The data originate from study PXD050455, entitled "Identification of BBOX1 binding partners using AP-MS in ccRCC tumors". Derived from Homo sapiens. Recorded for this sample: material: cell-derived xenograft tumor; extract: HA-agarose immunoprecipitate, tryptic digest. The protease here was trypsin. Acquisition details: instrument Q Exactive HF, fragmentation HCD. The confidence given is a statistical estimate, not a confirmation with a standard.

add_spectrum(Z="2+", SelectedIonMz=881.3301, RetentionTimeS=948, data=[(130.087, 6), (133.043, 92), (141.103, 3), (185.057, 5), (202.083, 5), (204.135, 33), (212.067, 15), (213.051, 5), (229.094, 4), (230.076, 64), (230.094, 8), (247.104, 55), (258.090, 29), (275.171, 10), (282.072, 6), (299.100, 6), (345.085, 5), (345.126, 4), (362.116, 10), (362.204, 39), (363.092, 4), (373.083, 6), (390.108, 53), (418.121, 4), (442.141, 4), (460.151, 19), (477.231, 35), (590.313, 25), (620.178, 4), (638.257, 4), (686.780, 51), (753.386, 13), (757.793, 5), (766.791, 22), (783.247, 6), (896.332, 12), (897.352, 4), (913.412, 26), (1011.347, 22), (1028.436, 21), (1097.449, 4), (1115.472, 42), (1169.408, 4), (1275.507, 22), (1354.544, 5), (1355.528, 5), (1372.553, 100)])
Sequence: no reliable match
Measured neutral mass: 1760.646 Da